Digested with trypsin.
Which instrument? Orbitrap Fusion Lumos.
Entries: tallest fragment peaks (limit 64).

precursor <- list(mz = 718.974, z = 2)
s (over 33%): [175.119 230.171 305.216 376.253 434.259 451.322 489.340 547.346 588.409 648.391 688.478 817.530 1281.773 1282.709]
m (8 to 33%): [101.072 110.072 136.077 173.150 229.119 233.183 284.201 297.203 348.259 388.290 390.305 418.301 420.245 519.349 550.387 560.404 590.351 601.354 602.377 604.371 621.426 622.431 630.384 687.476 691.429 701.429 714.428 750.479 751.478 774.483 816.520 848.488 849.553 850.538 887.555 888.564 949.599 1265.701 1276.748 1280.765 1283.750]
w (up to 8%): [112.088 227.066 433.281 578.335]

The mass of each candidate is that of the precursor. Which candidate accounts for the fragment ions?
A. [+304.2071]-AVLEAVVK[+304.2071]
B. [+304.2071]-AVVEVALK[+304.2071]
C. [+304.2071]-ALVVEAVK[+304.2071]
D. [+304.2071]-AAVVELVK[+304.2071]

Best fit: C

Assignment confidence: 0.99
Ions assigned:
  376.25 b1
  451.32 y1
  489.34 b2
  588.41 b3
  305.22 whole tag
  687.48 b4
  816.52 b5
  348.26 a1
  887.56 b6
  750.48 y4
  550.39 y2
  621.43 y3
  849.55 y5
  560.40 a3